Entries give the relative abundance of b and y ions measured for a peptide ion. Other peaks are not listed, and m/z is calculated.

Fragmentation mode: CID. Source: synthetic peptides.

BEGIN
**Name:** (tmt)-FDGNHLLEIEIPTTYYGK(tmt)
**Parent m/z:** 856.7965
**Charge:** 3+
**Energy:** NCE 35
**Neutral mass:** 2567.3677
ProductMz & Intensity & Annotation \\
376.276 & 10 & y1 \\
400.698 & 40 & b5++ \\
433.297 & 50 & y2 \\
457.240 & 30 & b6++ \\
492.266 & 10 & b2 \\
513.782 & 60 & b7++ \\
529.790 & 70 & y7++ \\
578.303 & 160 & b8++ \\
586.332 & 20 & y8++ \\
596.361 & 90 & y3 \\
634.845 & 150 & b9++ \\
663.330 & 20 & b4 \\
699.367 & 999 & b10++ \\
755.909 & 699 & b11++ \\
759.424 & 80 & y4 \\
800.389 & 20 & b5 \\
804.435 & 30 & b12++ \\
905.483 & 20 & b14++ \\
913.473 & 20 & b6 \\
961.519 & 30 & y6 \\
987.015 & 30 & b15++ \\
1026.557 & 20 & b7 \\
1058.572 & 669 & y7 \\
1068.546 & 60 & b16++ \\
1155.600 & 10 & b8 \\
1171.656 & 60 & y8 \\
1300.699 & 40 & y9 \\
1397.726 & 10 & b10 \\
1413.783 & 10 & y10 \\
1510.810 & 50 & b11 \\
END

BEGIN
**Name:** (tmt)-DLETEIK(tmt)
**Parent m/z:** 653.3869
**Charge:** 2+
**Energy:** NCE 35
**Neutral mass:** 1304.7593
ProductMz & Intensity & Annotation \\
345.197 & 609 & b1 \\
360.229 & 40 & y4++ \\
376.276 & 629 & y1 \\
458.281 & 340 & b2 \\
489.360 & 929 & y2 \\
587.324 & 849 & b3 \\
618.402 & 220 & y3 \\
688.371 & 180 & b4 \\
719.450 & 709 & y4 \\
817.414 & 999 & b5 \\
848.493 & 340 & y5 \\
930.498 & 400 & b6 \\
961.577 & 500 & y6 \\
END

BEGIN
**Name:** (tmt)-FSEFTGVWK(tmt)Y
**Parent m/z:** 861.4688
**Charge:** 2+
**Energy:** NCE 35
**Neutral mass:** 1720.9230
ProductMz & Intensity & Annotation \\
377.239 & 80 & b1 \\
464.271 & 60 & b2 \\
539.339 & 150 & y2 \\
565.316 & 50 & y7++ \\
593.313 & 210 & b3 \\
673.353 & 30 & y9++ \\
725.418 & 300 & y3 \\
740.382 & 150 & b4 \\
770.932 & 999 & b9++ \\
824.487 & 110 & y4 \\
841.429 & 140 & b5 \\
881.508 & 180 & y5 \\
898.451 & 130 & b6 \\
982.556 & 160 & y6 \\
997.519 & 250 & b7 \\
1129.624 & 210 & y7 \\
1183.599 & 100 & b8 \\
1258.667 & 60 & y8 \\
1345.699 & 160 & y9 \\
END

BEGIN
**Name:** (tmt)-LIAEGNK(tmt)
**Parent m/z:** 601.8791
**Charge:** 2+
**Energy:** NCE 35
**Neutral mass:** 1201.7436
ProductMz & Intensity & Annotation \\
343.254 & 699 & b1 \\
374.214 & 10 & y5++ \\
376.276 & 599 & y1 \\
456.338 & 639 & b2 \\
490.319 & 120 & y2 \\
527.375 & 370 & b3 \\
547.340 & 839 & y3 \\
656.418 & 519 & b4 \\
676.383 & 410 & y4 \\
713.440 & 190 & b5 \\
747.420 & 999 & y5 \\
827.482 & 160 & b6 \\
860.504 & 889 & y6 \\
END

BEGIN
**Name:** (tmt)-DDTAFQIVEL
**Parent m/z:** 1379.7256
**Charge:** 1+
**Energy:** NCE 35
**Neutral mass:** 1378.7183
ProductMz & Intensity & Annotation \\
460.224 & 100 & b2 \\
561.272 & 60 & b3 \\
632.309 & 130 & b4 \\
779.377 & 250 & b5 \\
907.436 & 759 & b6 \\
1020.520 & 919 & b7 \\
1119.588 & 999 & b8 \\
1248.631 & 969 & b9 \\
END

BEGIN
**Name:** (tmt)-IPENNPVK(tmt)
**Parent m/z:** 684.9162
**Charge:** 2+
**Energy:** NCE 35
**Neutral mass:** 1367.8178
ProductMz & Intensity & Annotation \\
343.254 & 430 & b1 \\
376.276 & 130 & y1 \\
475.344 & 20 & y2 \\
513.793 & 150 & y7++ \\
569.350 & 70 & b3 \\
572.397 & 220 & y3 \\
797.435 & 100 & b5 \\
800.483 & 80 & y5 \\
929.525 & 10 & y6 \\
993.557 & 60 & b7 \\
1026.578 & 999 & y7 \\
END

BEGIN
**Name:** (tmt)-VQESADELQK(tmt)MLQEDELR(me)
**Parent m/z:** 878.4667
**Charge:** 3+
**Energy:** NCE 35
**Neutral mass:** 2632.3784
ProductMz & Intensity & Annotation \\
302.219 & 270 & y2 \\
329.239 & 110 & b1 \\
431.261 & 300 & y3 \\
457.297 & 90 & b2 \\
546.288 & 120 & y4 \\
586.340 & 180 & b3 \\
673.372 & 80 & b4 \\
675.331 & 60 & y5 \\
702.890 & 140 & y9++ \\
744.409 & 90 & b5 \\
766.919 & 80 & y10++ \\
793.943 & 519 & b10++ \\
803.389 & 110 & y6 \\
823.461 & 300 & y11++ \\
859.436 & 919 & b6 \\
887.982 & 370 & y12++ \\
916.473 & 420 & y7 \\
945.496 & 80 & y13++ \\
980.035 & 250 & b13++ \\
981.014 & 170 & y14++ \\
988.478 & 210 & b7 \\
1024.530 & 270 & y15++ \\
1044.556 & 280 & b14++ \\
1047.514 & 140 & y8 \\
1089.052 & 30 & y16++ \\
1101.562 & 370 & b8 \\
1153.081 & 390 & y17++ \\
1166.591 & 999 & b16++ \\
1223.133 & 50 & b17++ \\
1229.621 & 140 & b9 \\
1404.772 & 20 & y9 \\
1532.830 & 10 & y10 \\
1586.879 & 10 & b10 \\
END

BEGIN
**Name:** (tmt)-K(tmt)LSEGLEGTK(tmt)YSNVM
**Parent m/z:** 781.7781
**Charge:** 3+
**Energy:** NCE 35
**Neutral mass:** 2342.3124
ProductMz & Intensity & Annotation \\
350.760 & 62 & b2++ \\
394.276 & 187 & b3++ \\
458.797 & 437 & b4++ \\
487.308 & 312 & b5++ \\
536.289 & 62 & y7++ \\
543.850 & 500 & b6++ \\
587.428 & 187 & b1 \\
608.371 & 999 & b7++ \\
613.265 & 125 & y5 \\
629.321 & 62 & y9++ \\
636.882 & 312 & b8++ \\
685.863 & 187 & y10++ \\
687.406 & 437 & b9++ \\
700.512 & 187 & b2 \\
714.374 & 62 & y11++ \\
787.544 & 62 & b3 \\
866.035 & 562 & b10++ \\
916.587 & 62 & b4 \\
947.566 & 312 & b11++ \\
970.523 & 312 & y6 \\
973.608 & 125 & b5 \\
991.082 & 187 & b12++ \\
1048.104 & 562 & b13++ \\
1071.571 & 125 & y7 \\
1086.692 & 250 & b6 \\
1097.638 & 250 & b14++ \\
1128.592 & 375 & y8 \\
1215.735 & 125 & b7 \\
1257.635 & 125 & y9 \\
1427.740 & 125 & y11 \\
END

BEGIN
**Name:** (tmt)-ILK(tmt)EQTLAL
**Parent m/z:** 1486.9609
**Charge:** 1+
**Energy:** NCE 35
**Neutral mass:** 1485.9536
ProductMz & Intensity & Annotation \\
456.338 & 10 & b2 \\
813.596 & 210 & b3 \\
942.639 & 310 & b4 \\
1031.630 & 90 & y7 \\
1070.697 & 320 & b5 \\
1144.714 & 190 & y8 \\
1171.745 & 420 & b6 \\
1284.829 & 849 & b7 \\
1355.866 & 999 & b8 \\
END